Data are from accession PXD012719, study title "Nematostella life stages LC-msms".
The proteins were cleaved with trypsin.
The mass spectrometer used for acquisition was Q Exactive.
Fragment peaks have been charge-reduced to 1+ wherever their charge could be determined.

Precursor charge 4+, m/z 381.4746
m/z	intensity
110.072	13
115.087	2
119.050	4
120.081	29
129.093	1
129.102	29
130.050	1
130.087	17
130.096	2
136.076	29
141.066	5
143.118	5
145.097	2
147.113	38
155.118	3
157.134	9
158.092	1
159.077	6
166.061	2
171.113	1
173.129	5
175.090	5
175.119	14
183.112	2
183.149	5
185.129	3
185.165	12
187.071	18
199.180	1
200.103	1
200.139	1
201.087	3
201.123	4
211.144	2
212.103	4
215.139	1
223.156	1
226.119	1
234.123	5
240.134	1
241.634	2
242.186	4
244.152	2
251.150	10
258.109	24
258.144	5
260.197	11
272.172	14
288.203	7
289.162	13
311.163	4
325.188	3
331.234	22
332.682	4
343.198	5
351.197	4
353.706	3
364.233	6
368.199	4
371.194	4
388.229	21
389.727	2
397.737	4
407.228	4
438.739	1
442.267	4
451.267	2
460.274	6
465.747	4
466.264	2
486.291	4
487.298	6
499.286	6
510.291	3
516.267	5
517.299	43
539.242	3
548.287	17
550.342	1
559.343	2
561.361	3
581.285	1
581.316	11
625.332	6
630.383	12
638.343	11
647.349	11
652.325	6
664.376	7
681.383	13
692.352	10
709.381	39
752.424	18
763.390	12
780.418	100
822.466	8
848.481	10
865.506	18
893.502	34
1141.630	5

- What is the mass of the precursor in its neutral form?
  1521.869 Da = 4 × (m/z − 1.00728).

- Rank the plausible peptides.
  KLMHQAALLGEALK
Est. probability: 0.99
Close rivals: -

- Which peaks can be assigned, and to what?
  b7 780.418, y5 517.299, b6 709.381, y1 147.113, b8 893.502, y1-H2O 129.102, int GEA 258.109, y3 331.234, a7 752.424, a8 865.506, int GE 187.071, y1-NH3 130.087, imm(H) 110.072, a6 681.383, b7-NH3 763.390, y6 630.383, y2 260.197, b5 638.343, b6-NH3 692.352, int AL-CO 157.134, y4 460.274, int GE-CO 159.077, y5-H2O 499.286, int LG-CO 143.118, b2 242.186, int LGEA 371.194, b5-NH3²⁺ 311.163, y4-H2O 442.267, int AL 185.129, int EA 201.087, b4 510.291, int QA 200.103, int LG 171.113, b8-NH3²⁺ 438.739

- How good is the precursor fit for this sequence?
  We calculate m/z 381.4748, so the error is -0.5 ppm.

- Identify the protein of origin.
  thioredoxin-disulfide reductase (NADPH) (NEMVEDRAFT_v1g188544, A7SDH7), residues 165 to 178.

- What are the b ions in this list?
  b2, b4, b5, b6, b7 and b8.